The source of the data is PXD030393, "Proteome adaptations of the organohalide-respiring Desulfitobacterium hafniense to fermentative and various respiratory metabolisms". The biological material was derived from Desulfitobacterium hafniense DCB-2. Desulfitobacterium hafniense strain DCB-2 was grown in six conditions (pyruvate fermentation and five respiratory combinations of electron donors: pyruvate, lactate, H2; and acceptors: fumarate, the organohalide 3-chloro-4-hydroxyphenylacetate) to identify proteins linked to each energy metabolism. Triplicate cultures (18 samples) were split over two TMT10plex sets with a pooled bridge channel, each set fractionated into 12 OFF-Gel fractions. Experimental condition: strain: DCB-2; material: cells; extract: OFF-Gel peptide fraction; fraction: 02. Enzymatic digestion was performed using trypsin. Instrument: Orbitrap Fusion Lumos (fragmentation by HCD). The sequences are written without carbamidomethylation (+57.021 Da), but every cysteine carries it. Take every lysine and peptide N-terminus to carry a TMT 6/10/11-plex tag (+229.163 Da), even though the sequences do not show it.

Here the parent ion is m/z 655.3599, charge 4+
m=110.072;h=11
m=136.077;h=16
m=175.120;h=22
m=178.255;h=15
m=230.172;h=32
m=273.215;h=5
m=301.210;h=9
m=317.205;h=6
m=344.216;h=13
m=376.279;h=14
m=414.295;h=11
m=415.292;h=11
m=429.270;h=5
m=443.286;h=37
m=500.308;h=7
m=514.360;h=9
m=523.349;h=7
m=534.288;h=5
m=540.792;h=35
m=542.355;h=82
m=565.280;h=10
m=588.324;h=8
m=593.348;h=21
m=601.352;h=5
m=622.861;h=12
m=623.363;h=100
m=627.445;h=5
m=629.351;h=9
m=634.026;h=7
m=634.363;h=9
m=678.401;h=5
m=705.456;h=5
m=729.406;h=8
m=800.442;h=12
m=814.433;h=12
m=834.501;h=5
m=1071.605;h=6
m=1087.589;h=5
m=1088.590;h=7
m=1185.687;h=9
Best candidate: QAAEQGYNTAGIPQEGELKR (prob. 90%)
Calculated mass: 2617.3866 Da; Explained intensity: 24%; Cleavages seen: 7 of 19; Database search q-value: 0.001; Source protein: Arginine--tRNA ligase (argS, B8FZ89); Position in protein: 453-472; Precursor neutral mass: 2617.410 Da; Residues whose order the peaks leave open: Q1-A2, Q5-G6, Y7-A10, G11-I12, P13-K19
Fragment assignments: 136.077: imm. Y; 175.120: y1; 230.172: tag ion; 429.270: b2; 500.308: b3; 593.348: y8^2+; 601.352: a4; 629.351: b4; 678.401: y10^2+; 814.433: b6; 1071.605: y7-NH3; 1185.687: y8